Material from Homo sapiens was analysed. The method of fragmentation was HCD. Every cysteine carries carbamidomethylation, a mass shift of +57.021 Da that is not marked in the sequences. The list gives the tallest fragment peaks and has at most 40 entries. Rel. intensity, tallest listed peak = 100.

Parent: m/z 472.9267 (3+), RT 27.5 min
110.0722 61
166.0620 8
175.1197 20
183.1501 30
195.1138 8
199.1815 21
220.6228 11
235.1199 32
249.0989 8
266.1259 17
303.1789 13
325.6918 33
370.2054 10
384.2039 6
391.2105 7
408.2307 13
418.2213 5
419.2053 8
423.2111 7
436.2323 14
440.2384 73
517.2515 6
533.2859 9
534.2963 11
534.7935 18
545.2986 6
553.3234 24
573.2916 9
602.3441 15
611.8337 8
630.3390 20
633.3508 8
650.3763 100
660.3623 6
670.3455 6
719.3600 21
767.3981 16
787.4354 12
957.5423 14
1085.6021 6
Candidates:
- PPHQGLHPIHQR (high)
Precursor mass error: +3.4 ppm
Share of listed intensity explained: 78%
Bonds covered: 11 of 11
Protein: Spermatogenesis-associated protein 13 (SPATA13, Q96N96)
Precursor neutral mass: 1415.758 Da
Order not fixed by the main ion series: none
Fragment annotation: 175.1197 is y1, 303.1789 is y2, 440.2384 is y3, 220.6228 is y3++, 553.3234 is y4, 650.3763 is y5, 325.6918 is y5++, 787.4354 is y6, 957.5423 is y8, 1085.6021 is y9, 611.8337 is y10++, 660.3623 is y11++, 195.1138 is b2, 517.2515 is b5, 630.3390 is b6, 767.3981 is b7, 384.2039 is b7++, 423.2111 is y3-NH3, 633.3508 is y5-NH3, 534.7935 is y9-NH3++, 602.3441 is a6, 235.1199 is internal PH, 266.1259 is internal HQ, 436.2323 is internal HQGL, 533.2859 is internal PHQGL, 670.3455 is internal PHQGLH, 110.0722 is imm(H)